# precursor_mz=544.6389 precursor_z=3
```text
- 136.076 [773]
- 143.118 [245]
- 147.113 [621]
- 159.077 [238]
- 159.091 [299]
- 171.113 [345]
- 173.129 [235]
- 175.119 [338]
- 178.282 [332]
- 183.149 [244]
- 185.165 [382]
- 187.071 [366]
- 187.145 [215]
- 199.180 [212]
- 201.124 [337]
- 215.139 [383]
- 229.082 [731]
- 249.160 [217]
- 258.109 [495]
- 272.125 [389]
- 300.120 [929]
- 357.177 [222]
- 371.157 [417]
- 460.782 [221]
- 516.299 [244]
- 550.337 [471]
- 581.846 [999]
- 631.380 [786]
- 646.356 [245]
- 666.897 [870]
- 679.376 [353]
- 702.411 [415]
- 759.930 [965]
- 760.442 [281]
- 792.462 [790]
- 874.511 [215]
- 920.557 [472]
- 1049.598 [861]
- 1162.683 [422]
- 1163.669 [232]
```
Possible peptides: {"[Acetyl]-ADAAVIEKLEAGFKK": "very high"}
PTMs: acetylation on the N-terminus | Monoisotopic mass: 1630.8930 Da | Precursor error: +1.1 ppm | Share of listed intensity explained: 72% | Bond coverage: 11 of 14 | Precursor neutral mass: 1630.895 Da | Order not shown by the fragments: A11-K14
Ion assignments:
y1	147.113
y5	550.337
y6	679.376
y7	792.462
y8	920.557
y8(2+)	460.782
y9	1049.598
y10	1162.683
y10(2+)	581.846
y11(2+)	631.380
y12(2+)	666.897
y13(2+)	702.411
y14(2+)	759.930
b2	229.082
b3	300.120
b4	371.157
y9-H2O(2+)	516.299
a3	272.125
int(AV-CO)	143.118
int(DA-CO)	159.077
int(AV)	171.113
int(DA)	187.071
int(DAA)	258.109
int(DAAV)	357.177

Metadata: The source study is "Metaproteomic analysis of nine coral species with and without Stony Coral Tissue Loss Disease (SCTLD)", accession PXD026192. Conditions of this sample: organism: Pseudodiploria strigosa; material: coral nubbin (tissue with skeleton). Peptides were generated by digestion with trypsin. Spectra were acquired on Orbitrap Fusion Lumos.